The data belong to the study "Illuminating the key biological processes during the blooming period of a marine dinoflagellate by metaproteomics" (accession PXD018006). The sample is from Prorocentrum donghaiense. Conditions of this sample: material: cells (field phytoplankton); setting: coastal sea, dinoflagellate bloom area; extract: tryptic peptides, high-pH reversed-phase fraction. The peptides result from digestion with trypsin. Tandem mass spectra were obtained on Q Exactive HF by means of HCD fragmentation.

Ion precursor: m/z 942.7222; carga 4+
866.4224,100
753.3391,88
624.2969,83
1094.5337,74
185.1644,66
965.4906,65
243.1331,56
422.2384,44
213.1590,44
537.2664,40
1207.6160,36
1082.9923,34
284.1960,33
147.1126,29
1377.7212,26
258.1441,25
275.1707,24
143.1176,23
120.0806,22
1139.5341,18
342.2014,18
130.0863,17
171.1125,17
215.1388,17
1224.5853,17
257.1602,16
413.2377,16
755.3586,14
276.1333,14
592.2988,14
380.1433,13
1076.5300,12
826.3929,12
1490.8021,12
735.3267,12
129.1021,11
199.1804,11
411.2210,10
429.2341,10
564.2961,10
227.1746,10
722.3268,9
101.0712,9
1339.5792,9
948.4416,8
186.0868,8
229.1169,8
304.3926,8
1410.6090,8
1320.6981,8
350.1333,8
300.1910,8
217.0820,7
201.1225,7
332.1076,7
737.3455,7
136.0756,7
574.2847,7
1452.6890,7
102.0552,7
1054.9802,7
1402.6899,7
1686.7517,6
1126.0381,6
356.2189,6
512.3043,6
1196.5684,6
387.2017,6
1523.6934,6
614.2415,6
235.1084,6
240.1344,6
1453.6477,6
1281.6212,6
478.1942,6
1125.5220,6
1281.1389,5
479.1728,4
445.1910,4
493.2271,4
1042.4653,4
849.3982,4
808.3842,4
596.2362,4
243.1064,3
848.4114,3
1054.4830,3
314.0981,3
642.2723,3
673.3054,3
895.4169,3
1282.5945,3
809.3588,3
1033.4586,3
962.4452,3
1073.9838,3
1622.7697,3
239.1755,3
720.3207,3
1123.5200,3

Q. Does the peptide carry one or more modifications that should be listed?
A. Modifications to report: none.

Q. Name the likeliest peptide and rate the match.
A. VLTEYYASDKEHSAAEGAGQGIIGLLEVIESDFQK 98%

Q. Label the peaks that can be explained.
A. 101.0712 [imm Q]; 102.0552 [imm E]; 120.0806 [imm F]; 129.1021 [y1-18]; 130.0863 [y1-17]; 136.0756 [imm Y]; 143.1176 [internal GI-28]; 147.1126 [y1]; 171.1125 [internal GI]; 185.1644 [a2]; 186.0868 [internal GQ]; 199.1804 [internal II-28]; 201.1225 [internal EV-28]; 213.1590 [b2]; 215.1388 [internal LT]; 217.0820 [internal ES]; 227.1746 [internal II]; 229.1169 [internal EV]; 235.1084 [internal YA]; 243.1064 [internal GQG]; 243.1331 [internal LE]; 257.1602 [y2-18]; 258.1441 [y2-17]; 275.1707 [y2]; 276.1333 [internal FQ]; 284.1960 [internal GII]; 314.0981 [internal ESD-18]; 332.1076 [internal ESD]; 342.2014 [internal LEV]; 350.1333 [internal SDF]; 356.2189 [internal LLE]; 413.2377 [internal GLLE]; 422.2384 [y3]; 429.2341 [internal VIES]; 445.1910 [internal IESD]; 478.1942 [internal SDFQ]; 479.1728 [internal ESDF]; 537.2664 [y4]; 624.2969 [y5]; 722.3268 [b21^3]; 735.3267 [y6-18]; 753.3391 [y6]; 848.4114 [y7-18]; 849.3982 [y7-17]; 866.4224 [y7]; 965.4906 [y8]; 1042.4653 [b9]; 1054.4830 [b20^2]; 1054.9802 [b20^2 13C]; 1073.9838 [b21-18^2]; 1076.5300 [y9-18]; 1082.9923 [b21^2]; 1094.5337 [y9]; 1139.5341 [b22^2]; 1207.6160 [y10]; 1224.5853 [b24^2]; 1320.6981 [y11]; 1377.7212 [y12]; 1490.8021 [y13]; 1523.6934 [b13]